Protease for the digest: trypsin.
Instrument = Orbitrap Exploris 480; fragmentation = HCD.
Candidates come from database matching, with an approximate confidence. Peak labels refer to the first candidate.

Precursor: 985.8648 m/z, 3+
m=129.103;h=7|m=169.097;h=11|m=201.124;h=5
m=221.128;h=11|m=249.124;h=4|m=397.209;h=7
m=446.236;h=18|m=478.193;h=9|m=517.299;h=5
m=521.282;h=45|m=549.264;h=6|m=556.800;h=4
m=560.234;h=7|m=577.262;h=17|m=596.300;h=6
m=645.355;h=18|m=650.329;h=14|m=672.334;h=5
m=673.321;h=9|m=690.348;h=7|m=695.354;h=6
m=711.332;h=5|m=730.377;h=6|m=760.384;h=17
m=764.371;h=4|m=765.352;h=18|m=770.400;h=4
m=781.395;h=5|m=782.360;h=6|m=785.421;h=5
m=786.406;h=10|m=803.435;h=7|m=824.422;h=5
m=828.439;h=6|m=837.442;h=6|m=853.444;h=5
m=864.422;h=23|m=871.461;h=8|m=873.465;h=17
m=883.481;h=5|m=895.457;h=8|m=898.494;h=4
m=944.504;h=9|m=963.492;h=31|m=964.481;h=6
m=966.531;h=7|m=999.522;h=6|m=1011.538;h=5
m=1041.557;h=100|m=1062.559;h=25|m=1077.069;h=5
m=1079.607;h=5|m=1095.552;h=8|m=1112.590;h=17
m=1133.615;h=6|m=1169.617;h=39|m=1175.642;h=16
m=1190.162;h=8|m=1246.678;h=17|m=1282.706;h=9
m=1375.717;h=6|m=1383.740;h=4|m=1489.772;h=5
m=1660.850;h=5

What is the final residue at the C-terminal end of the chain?
Lysine, K.

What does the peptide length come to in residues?
29 residues long.

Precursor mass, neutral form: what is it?
From (m/z − 1.00728) × 3 we get 2954.573 Da.

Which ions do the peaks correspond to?
y_1-H2O 129.103
internal AP 169.097
y_2-NH3 201.124
a_2 221.128
b_2 249.124
internal PAID 397.209
b_4 478.193
y_5 517.299
y_11++ 521.282
a_5 549.264
y_12++ 556.800
b_5-NH3 560.234
b_5 577.262
y_7 645.355
b_6-H2O 672.334
b_6-NH3 673.321
b_6 690.348
b_13++ 730.377
y_8 760.384
b_7-H2O 785.421
b_7-NH3 786.406
b_7 803.435
b_15-H2O++ 828.439
b_15++ 837.442
y_9 873.465
b_8-H2O 898.494
y_10 944.504
y_21-H2O++ 1011.538
y_11 1041.557
y_22++ 1077.069
y_12 1112.590
y_23++ 1133.615
y_13 1169.617
y_24++ 1190.162
y_14 1282.706
y_15 1383.740

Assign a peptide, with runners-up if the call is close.
1. TFDNVLLLENGKDITIGAPAIDGAAVEAK (secure, 99%)